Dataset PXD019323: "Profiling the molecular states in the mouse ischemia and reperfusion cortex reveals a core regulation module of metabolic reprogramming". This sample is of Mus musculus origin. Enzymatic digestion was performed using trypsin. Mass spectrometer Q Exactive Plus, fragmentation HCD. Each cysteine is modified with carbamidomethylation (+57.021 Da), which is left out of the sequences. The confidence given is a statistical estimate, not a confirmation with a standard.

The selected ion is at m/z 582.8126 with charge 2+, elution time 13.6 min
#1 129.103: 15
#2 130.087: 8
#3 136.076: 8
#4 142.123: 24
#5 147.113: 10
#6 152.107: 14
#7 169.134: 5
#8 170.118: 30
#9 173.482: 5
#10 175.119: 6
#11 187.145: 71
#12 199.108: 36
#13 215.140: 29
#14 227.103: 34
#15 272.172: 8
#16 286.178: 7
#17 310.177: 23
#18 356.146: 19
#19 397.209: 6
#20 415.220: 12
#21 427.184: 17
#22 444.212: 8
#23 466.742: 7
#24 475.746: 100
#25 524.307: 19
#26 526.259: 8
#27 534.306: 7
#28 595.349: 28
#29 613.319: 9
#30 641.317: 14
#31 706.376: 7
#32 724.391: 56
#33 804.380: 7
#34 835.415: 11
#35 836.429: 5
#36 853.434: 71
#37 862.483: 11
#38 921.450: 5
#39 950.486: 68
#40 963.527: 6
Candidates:
  ITPEEAK(hib)YK	fairly high, 90%
Mods: hydroxyisobutyrylation on K7
Mass error: +2.8 ppm
Share of listed intensity explained: 83%
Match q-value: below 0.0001
Precursor neutral mass: 1163.611 Da
Order not fixed by the main ion series: I1-T2
Peak annotations:
#1 129.103: 15 <y1-H2O>
#2 130.087: 8 <y1-NH3>
#3 136.076: 8 <immonium Y>
#4 142.123: 24 <?>
#5 147.113: 10 <y1>
#6 152.107: 14 <?>
#7 169.134: 5 <?>
#8 170.118: 30 <?>
#9 173.482: 5 <?>
#10 175.119: 6 <?>
#11 187.145: 71 <a2>
#12 199.108: 36 <internal TP>
#13 215.140: 29 <b2>
#14 227.103: 34 <internal PE>
#15 272.172: 8 <?>
#16 286.178: 7 <internal AK(hib)>
#17 310.177: 23 <y2>
#18 356.146: 19 <internal PEE>
#19 397.209: 6 <internal EAK(hib)-H2O>
#20 415.220: 12 <internal EAK(hib)>
#21 427.184: 17 <internal PEEA>
#22 444.212: 8 <?>
#23 466.742: 7 <y7-H2O^2>
#24 475.746: 100 <y7^2>
#25 524.307: 19 <y3>
#26 526.259: 8 <?>
#27 534.306: 7 <?>
#28 595.349: 28 <y4>
#29 613.319: 9 <a6>
#30 641.317: 14 <b6>
#31 706.376: 7 <y5-H2O>
#32 724.391: 56 <y5>
#33 804.380: 7 <internal PEEAK(hib)Y>
#34 835.415: 11 <y6-H2O>
#35 836.429: 5 <?>
#36 853.434: 71 <y6>
#37 862.483: 11 <?>
#38 921.450: 5 <?>
#39 950.486: 68 <y7>
#40 963.527: 6 <?>